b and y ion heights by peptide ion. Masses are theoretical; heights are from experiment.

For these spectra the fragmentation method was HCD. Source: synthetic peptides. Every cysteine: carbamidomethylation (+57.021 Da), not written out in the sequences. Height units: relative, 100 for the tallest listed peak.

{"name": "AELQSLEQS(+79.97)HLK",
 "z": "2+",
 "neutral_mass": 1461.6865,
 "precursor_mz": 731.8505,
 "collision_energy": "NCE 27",
 "Mz": [147.113, 201.087, 260.197, 314.171, 397.256, 442.230, 511.239, 529.262, 564.254, 575.269, 631.811, 642.346, 692.313, 696.332, 771.388, 821.355, 899.447, 934.439, 1021.471, 1149.530, 1262.614, 1316.588],
 "height": [17, 74, 9, 33, 8, 16, 9, 12, 12, 15, 58, 6, 7, 7, 6, 21, 3, 32, 100, 7, 11, 6],
 "annotation": ["y1", "b2", "y2", "b3", "y3", "b4", "y8^2", "b5", "y4", "y9^2", "y10^2", "b6", "y5", "y11^2", "b7", "y6", "b8", "y7", "y8", "y9", "y10", "b11"]}

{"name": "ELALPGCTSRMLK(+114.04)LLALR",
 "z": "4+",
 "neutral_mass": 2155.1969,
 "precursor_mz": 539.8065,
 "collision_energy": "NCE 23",
 "Mz": [243.134, 314.171, 359.240, 427.255, 472.324, 577.324, 585.408, 615.018, 638.697, 708.429, 865.482],
 "height": [2, 2, 2, 1, 2, 100, 2, 4, 3, 2, 2],
 "annotation": ["b2", "b3", "y3", "b4", "y4", "y14^3", "y5", "y15^3", "y16^3", "y11^2", "y14^2"]}

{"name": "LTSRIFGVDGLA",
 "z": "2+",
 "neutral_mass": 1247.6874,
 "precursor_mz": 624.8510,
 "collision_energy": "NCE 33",
 "Mz": [203.139, 215.139, 260.160, 375.187, 458.272, 495.274, 523.785, 571.356, 718.425, 775.446, 874.515, 989.541, 1034.563, 1046.563, 1135.611, 1159.647],
 "height": [16, 7, 3, 3, 9, 3, 5, 5, 12, 20, 20, 27, 6, 100, 2, 2],
 "annotation": ["y2", "b2", "y3", "y4", "b4", "b9^2", "b10^2", "b5", "b6", "b7", "b8", "b9", "y10", "b10", "y11", "b11"]}

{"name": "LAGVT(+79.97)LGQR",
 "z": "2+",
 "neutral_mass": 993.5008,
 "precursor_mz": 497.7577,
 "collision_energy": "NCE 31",
 "Mz": [175.119, 185.128, 237.145, 242.150, 303.178, 341.218, 360.199, 377.186, 405.697, 441.216, 473.283, 654.297, 753.365, 810.387, 881.424],
 "height": [18, 66, 2, 44, 8, 5, 100, 8, 8, 18, 55, 19, 2, 55, 33],
 "annotation": ["y1", "b2", "y4^2", "b3", "y2", "b4", "y3", "y6^2", "y7^2", "y8^2", "y4", "y5", "y6", "y7", "y8"]}

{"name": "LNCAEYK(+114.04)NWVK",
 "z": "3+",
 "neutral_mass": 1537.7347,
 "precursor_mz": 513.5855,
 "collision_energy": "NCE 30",
 "Mz": [147.113, 228.134, 246.181, 388.165, 394.724, 432.261, 459.202, 476.256, 540.777, 546.303, 576.296, 588.245, 656.311, 696.822, 713.333, 751.308, 788.441, 951.505, 1080.547, 1107.489, 1151.584],
 "height": [100, 46, 49, 25, 8, 31, 10, 27, 4, 88, 13, 17, 78, 3, 40, 5, 48, 43, 35, 3, 28],
 "annotation": ["y1", "b2", "y2", "b3", "y5^2", "y3", "b4", "y6^2", "y7^2", "y4", "y8^2", "b5", "y9^2", "b10^2", "y10^2", "b6", "y5", "y6", "y7", "b8", "y8"]}

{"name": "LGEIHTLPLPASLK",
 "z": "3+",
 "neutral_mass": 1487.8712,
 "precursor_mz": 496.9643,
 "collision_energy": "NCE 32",
 "Mz": [147.113, 171.113, 258.163, 260.197, 275.653, 300.155, 326.177, 347.229, 363.231, 382.719, 418.266, 431.245, 515.319, 538.827, 550.298, 595.369, 628.403, 651.346, 659.890, 688.401, 725.456, 764.430, 838.540, 861.483, 939.587, 974.567, 1076.646],
 "height": [8, 7, 17, 6, 3, 3, 6, 12, 7, 2, 7, 5, 100, 12, 6, 4, 7, 23, 2, 26, 54, 23, 12, 6, 15, 3, 4],
 "annotation": ["y1", "b2", "y5^2", "y2", "b5^2", "b3", "b6^2", "y3", "y7^2", "b7^2", "y4", "b8^2", "y5", "y10^2", "b5", "y11^2", "y6", "b6", "y12^2", "y13^2", "y7", "b7", "y8", "b8", "y9", "b9", "y10"]}

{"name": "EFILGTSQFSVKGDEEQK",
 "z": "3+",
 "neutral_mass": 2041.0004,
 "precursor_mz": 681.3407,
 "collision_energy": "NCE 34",
 "Mz": [147.113, 275.171, 277.118, 390.202, 404.214, 510.254, 533.257, 583.788, 647.817, 691.333, 705.305, 741.857, 748.388, 770.368, 826.910, 833.400, 876.446, 883.452, 932.468, 1019.500, 1166.569, 1294.627, 1381.659, 1539.729],
 "height": [28, 18, 100, 22, 6, 3, 20, 7, 6, 21, 43, 10, 1, 67, 28, 32, 2, 6, 13, 34, 22, 2, 5, 3],
 "annotation": ["y1", "y2", "b2", "b3", "y3", "y9^2", "y4", "y10^2", "y11^2", "y12^2", "y6", "y13^2", "b7", "y14^2", "y15^2", "y7", "b8", "y16^2", "y8", "y9", "y10", "y11", "y12", "y14"]}

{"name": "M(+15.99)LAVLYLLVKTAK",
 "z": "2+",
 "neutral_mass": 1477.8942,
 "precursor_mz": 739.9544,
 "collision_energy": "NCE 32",
 "Mz": [147.113, 218.150, 261.127, 319.198, 332.164, 431.232, 447.293, 544.316, 546.361, 574.376, 609.895, 659.445, 707.380, 772.529, 935.592, 1048.677, 1147.745, 1218.782, 1331.866],
 "height": [10, 6, 96, 18, 100, 33, 30, 9, 19, 6, 7, 24, 6, 33, 59, 69, 47, 44, 4],
 "annotation": ["y1", "y2", "b2", "y3", "b3", "b4", "y4", "b5", "y5", "y10^2", "y11^2", "y6", "b6", "y7", "y8", "y9", "y10", "y11", "y12"]}

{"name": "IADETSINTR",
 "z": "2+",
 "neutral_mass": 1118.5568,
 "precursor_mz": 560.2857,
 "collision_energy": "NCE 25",
 "Mz": [175.119, 185.128, 276.167, 300.155, 346.190, 390.210, 410.712, 429.198, 468.225, 503.294, 503.744, 530.246, 590.326, 617.278, 691.373, 820.416, 935.443, 1006.480],
 "height": [3, 82, 5, 30, 1, 20, 1, 16, 5, 16, 5, 6, 49, 2, 54, 22, 100, 39],
 "annotation": ["y1", "b2", "y2", "b3", "y6^2", "y3", "y7^2", "b4", "y8^2", "y4", "y9^2", "b5", "y5", "b6", "y6", "y7", "y8", "y9"]}

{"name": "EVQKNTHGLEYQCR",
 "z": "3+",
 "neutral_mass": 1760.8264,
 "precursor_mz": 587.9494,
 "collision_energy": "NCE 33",
 "Mz": [175.119, 229.118, 300.161, 313.639, 335.150, 357.177, 419.214, 447.725, 463.208, 504.267, 531.743, 568.788, 599.315, 626.271, 639.288, 650.320, 700.362, 703.336, 755.314, 767.365, 816.899, 837.421, 868.398, 925.420, 1062.479, 1163.526, 1277.569],
 "height": [12, 13, 2, 5, 15, 5, 8, 11, 21, 2, 26, 4, 2, 62, 27, 2, 4, 58, 65, 31, 1, 2, 26, 100, 9, 6, 5],
 "annotation": ["y1", "b2", "b5^2", "y4^2", "y2", "b3", "b7^2", "b8^2", "y3", "b9^2", "y8^2", "b10^2", "b5", "y4", "y10^2", "b11^2", "b6", "y11^2", "y5", "y12^2", "y13^2", "b7", "y6", "y7", "y8", "y9", "y10"]}

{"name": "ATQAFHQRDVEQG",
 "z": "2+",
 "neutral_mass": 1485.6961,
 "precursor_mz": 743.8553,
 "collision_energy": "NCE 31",
 "Mz": [173.092, 204.098, 301.151, 372.188, 484.731, 519.256, 528.255, 558.265, 577.789, 593.784, 642.310, 656.315, 657.813, 703.337, 706.339, 708.337, 784.374, 831.396, 968.454, 1055.502, 1115.523, 1154.570, 1186.560, 1283.613, 1314.619],
 "height": [6, 24, 33, 52, 12, 18, 61, 9, 30, 15, 76, 21, 15, 27, 58, 15, 9, 48, 100, 15, 58, 15, 48, 30, 6],
 "annotation": ["b2", "y2", "b3", "b4", "y8^2", "b5", "b9^2", "y9^2", "b10^2", "y10^2", "b11^2", "b6", "y11^2", "y6", "b12^2", "y12^2", "b7", "y7", "y8", "b9", "y9", "b10", "y10", "b11", "y11"]}

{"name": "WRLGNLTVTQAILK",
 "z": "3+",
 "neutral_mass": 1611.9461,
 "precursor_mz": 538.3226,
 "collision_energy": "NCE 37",
 "Mz": [147.113, 187.144, 260.197, 314.172, 343.188, 370.714, 373.281, 421.238, 444.318, 513.293, 572.377, 627.336, 673.424, 740.420, 772.493, 841.468, 873.540, 940.536],
 "height": [19, 2, 29, 4, 10, 4, 14, 10, 21, 25, 20, 100, 92, 44, 60, 22, 19, 7],
 "annotation": ["y1", "y3^2", "y2", "b5^2", "b2", "b6^2", "y3", "b7^2", "y4", "b4", "y5", "b5", "y6", "b6", "y7", "b7", "y8", "b8"]}